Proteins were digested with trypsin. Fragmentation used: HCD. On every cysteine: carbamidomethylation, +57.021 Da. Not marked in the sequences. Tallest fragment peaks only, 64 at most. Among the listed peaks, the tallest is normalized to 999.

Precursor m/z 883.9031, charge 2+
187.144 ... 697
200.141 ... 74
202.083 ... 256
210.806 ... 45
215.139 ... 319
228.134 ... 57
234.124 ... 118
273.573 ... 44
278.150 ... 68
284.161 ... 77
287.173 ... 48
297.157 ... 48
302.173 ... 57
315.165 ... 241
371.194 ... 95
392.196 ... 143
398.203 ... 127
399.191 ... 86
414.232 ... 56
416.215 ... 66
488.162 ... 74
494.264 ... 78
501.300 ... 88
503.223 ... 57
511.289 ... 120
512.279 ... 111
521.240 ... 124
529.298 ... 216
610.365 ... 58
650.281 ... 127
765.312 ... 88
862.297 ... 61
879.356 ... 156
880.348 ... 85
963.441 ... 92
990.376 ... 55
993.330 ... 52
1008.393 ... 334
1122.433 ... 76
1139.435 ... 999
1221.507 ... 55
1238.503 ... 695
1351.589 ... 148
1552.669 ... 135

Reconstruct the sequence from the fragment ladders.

Precursor record: m/z 883.9031 | charge 2+ | neutral mass 1765.792 Da.

y-ion ladder, read starting at the C-terminus, from H2O plus a proton (19.018):
y2 278.150: +259.132 = a gap (could be K + M, in either order)
y3 392.196: +114.046 = N
y4 521.240: +129.044 = E
y5 650.281: +129.041 = E
y6 765.312: +115.031 = D
y7 879.356: +114.044 = N
y8 1008.393: +129.037 = E
y9 1139.435: +131.042 = M
y10 1238.503: +99.068 = V
y11 1351.589: +113.086 = L/I
y13 1552.669: +201.080 = a gap (could be N + S, in either order)
Last y ion to MH+: 214.13 = a gap (could be L/I + T, in either order)

Take a proton (1.007) as the start and read the b series from the N-terminus:
b2 215.139: +214.132 = a gap (could be L/I + T, in either order)
b3 302.173: +87.034 = S
b4 416.215: +114.042 = N
b5 529.298: +113.083 = L/I

These steps get as far as {214.132}SNLVMENDEEN{259.132}, leaving the gaps open. I and L are not distinguished.

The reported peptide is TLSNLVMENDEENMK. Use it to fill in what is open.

Gap 214.132 -> TL (214.132)
Gap 259.132 -> MK (259.135)
Total: 1765.786 Da calculated, 1765.792 Da from the precursor.

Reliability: high
Labelled peaks:
187.144 → a2
200.141 → int NL-CO
202.083 → int SN
215.139 → b2
228.134 → int NL
278.150 → y2
284.161 → b3-H2O
297.157 → int LSN-H2O
302.173 → b3
315.165 → int LSN
392.196 → y3
398.203 → b4-H2O
399.191 → b4-NH3
414.232 → int SNLV
416.215 → b4
488.162 → int ENDE
501.300 → a5
503.223 → y4-H2O
511.289 → b5-H2O
521.240 → y4
529.298 → b5
650.281 → y5
765.312 → y6
879.356 → y7
990.376 → y8-H2O
1008.393 → y8
1139.435 → y9
1238.503 → y10
1351.589 → y11
1552.669 → y13